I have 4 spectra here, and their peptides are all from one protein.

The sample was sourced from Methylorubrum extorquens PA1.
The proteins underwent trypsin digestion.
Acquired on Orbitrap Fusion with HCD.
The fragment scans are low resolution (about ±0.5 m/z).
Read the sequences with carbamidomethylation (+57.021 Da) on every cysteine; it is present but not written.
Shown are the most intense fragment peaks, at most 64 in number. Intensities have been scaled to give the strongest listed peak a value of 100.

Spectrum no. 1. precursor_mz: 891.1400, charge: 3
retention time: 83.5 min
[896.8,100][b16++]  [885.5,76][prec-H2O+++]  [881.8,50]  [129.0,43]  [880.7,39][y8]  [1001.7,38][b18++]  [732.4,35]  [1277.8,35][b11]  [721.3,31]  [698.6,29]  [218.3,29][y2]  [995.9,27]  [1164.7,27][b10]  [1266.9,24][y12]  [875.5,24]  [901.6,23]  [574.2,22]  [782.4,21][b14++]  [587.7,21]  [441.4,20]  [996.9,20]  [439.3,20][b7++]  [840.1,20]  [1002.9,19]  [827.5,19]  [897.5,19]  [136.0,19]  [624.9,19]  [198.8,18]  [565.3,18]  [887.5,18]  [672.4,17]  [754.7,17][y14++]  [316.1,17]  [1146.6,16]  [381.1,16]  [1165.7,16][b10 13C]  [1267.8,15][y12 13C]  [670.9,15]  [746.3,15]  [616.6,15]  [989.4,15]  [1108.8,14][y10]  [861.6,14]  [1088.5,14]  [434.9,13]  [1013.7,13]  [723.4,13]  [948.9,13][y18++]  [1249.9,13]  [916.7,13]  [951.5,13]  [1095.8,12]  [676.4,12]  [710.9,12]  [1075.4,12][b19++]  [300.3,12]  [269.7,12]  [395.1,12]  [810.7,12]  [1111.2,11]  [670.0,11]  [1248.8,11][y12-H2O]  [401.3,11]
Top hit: LYREDVTASEIKGTLDPLFAAYAK
Confidence in the match: 99%
Also possible: nothing close

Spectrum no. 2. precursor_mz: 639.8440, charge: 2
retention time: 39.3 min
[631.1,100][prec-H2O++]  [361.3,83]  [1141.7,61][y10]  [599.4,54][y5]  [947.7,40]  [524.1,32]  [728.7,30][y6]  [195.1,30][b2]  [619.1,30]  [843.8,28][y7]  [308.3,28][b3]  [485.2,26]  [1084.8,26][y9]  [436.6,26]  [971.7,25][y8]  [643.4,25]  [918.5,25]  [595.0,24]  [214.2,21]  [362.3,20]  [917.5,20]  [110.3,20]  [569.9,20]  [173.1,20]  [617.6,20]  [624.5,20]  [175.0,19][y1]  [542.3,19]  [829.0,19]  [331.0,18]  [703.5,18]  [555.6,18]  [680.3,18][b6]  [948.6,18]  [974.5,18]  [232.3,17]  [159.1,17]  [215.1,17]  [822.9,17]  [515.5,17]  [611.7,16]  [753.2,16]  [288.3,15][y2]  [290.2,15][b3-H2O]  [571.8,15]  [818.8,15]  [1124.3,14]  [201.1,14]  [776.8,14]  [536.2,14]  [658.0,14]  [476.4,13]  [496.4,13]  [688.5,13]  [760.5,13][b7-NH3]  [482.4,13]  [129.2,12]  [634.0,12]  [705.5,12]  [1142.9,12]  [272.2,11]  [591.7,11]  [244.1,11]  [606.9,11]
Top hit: HGLQDEPITIR
Confidence in the match: 99%
Also possible: nothing close

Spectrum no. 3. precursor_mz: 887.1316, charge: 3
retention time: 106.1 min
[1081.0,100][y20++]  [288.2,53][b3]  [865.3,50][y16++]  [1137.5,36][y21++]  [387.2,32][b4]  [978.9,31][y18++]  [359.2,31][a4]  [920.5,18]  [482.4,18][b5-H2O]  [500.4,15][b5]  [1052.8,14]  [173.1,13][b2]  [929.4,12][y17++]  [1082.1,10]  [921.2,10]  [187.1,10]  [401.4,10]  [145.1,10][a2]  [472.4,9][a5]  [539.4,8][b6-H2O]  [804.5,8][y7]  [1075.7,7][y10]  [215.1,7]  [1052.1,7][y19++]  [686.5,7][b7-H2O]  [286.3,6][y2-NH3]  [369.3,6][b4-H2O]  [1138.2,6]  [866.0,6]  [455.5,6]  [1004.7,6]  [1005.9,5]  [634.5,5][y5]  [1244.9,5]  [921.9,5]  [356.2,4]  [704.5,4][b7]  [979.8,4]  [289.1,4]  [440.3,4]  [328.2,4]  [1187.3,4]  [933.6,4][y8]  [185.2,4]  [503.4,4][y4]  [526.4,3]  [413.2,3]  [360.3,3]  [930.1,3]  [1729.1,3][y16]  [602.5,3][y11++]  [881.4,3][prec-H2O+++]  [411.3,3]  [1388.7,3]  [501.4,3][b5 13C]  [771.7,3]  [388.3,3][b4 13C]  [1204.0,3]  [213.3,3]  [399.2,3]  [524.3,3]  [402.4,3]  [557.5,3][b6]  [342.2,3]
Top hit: TADVLGFVQPEDALKAAEAVMTVQR
Confidence in the match: 99%
Also possible: nothing close

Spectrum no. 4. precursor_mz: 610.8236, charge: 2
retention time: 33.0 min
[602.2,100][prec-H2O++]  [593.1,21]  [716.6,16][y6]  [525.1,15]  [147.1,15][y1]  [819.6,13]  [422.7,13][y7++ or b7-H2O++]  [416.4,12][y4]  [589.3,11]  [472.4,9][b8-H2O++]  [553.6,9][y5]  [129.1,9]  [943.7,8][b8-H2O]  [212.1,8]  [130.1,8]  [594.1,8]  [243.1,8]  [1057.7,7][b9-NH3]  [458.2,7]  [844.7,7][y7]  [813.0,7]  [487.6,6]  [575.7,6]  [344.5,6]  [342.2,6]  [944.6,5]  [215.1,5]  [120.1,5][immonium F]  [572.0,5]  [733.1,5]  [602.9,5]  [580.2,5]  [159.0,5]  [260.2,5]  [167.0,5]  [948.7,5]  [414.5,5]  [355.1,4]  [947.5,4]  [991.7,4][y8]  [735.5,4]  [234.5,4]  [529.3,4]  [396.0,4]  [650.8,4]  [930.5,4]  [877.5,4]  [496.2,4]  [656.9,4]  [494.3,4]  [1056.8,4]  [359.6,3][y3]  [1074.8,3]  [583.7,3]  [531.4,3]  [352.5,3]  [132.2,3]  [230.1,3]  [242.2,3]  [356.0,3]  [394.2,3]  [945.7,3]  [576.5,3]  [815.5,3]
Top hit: QTFQYHGVIK
Confidence in the match: 99%
Also possible: nothing close

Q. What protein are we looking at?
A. Sulfite reductase [NADPH] hemoprotein beta-component (cysI, A9W4X6).

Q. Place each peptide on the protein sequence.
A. QTFQYHGVIK (147-156), TADVLGFVQPEDALKAAEAVMTVQR (304-328), HGLQDEPITIR (500-510), LYREDVTASEIKGTLDPLFAAYAK (552-575).

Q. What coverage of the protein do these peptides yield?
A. The peptides include 70 of the 612 residues of the protein (11%).